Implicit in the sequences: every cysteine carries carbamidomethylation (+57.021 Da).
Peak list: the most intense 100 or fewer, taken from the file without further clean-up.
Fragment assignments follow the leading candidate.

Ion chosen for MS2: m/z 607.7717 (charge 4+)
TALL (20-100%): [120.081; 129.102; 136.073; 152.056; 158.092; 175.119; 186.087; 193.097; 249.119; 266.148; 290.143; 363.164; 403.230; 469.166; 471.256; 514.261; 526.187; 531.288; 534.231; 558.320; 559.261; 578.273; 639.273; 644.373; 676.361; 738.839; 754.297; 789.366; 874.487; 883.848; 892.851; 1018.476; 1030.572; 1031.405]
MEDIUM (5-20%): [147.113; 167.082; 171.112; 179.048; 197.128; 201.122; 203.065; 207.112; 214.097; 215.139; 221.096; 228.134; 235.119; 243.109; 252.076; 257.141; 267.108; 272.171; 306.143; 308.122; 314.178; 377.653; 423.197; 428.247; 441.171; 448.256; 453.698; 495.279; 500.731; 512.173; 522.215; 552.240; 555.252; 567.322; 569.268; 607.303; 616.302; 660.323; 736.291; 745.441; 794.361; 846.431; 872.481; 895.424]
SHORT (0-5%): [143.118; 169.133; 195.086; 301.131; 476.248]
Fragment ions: 175.119: y1+, 290.143: y2+, 403.230: y3+, 531.288: y4+, 266.148: y4++, 644.373: y5+, 846.431: y7+, 1018.476: y9+, 578.273: y10++, 738.839: y13++, 789.366: y14++, 203.065: b2+, 469.166: b4+, 526.187: b5+, 639.273: b6+, 754.297: b7+, 377.653: b7++, 892.851: b17++, 158.092: y1-NH3+, 514.261: y4-NH3+, 257.141: y4-H2O++, 314.178: y5-NH3++, 569.268: y10-H2O++, 736.291: b7-H2O+, 883.848: b17-H2O++, 441.171: a4+, 143.118: int(GI-CO), 171.112: int(GI), 195.086: int(HG), 267.108: int(EH), 301.131: int(YH), 423.197: int(HGID), 136.073: immonium Y
Ranked matches:
- SDEHGIDPTGTYHGDSDLQLDR	almost certain, 99%
Mods: none
Formula: C100H150N30O41
Matched intensity: 54%
Organism: Homo sapiens
Measured neutral mass: 2427.058 Da

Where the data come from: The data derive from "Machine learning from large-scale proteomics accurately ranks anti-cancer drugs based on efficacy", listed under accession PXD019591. The sample was obtained from Homo sapiens. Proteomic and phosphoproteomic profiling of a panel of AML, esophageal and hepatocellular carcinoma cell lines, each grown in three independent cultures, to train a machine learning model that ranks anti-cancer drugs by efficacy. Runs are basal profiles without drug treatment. The sample: material: cancer cell line. Peptides were generated by digestion with trypsin. The peptides were measured on Q Exactive Plus.